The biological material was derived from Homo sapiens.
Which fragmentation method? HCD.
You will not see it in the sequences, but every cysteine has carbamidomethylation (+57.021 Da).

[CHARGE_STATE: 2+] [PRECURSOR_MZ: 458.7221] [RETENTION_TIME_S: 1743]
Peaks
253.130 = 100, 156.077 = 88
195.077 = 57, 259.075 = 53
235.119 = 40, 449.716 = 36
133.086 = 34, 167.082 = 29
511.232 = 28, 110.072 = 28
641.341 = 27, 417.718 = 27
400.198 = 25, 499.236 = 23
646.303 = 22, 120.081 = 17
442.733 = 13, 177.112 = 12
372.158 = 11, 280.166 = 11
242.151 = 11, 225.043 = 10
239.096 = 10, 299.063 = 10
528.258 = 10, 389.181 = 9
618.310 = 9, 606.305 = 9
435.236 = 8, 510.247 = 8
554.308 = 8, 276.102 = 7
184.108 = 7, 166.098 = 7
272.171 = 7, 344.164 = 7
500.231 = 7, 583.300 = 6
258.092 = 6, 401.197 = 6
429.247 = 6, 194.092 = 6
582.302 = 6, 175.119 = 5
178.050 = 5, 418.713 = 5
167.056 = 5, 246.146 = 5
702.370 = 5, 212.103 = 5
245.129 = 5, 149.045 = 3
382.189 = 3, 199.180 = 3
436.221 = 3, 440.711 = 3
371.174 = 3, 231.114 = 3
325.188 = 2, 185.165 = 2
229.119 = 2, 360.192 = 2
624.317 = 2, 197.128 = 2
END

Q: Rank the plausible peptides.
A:
  QM[+15.9949]LQFPH 99%

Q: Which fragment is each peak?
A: imm H 110.072; imm F 120.081; y1 156.077; b2-CH4SO 212.103; y2-H2O 235.119; int LQ 242.151; int FP 245.129; y2 253.130; b2-H2O 258.092; b2-NH3 259.075; b2 276.102; b3-CH4SO 325.188; b3-H2O 371.174; b3-NH3 372.158; y3-H2O 382.189; b3 389.181; y3 400.198; precursor-H2O^2 449.716; b4-H2O 499.236; y4-H2O 510.247; y4-NH3 511.232; y4 528.258; y5-NH3 624.317; y5 641.341; b5-H2O 646.303

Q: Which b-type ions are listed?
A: b2 and b3.

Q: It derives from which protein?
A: G protein-coupled receptor kinase 6 (GRK6, P43250), residues 32 to 38.

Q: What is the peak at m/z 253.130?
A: That peak, m/z 253.130, is y2: the last 2 residues (PH), charge 1+.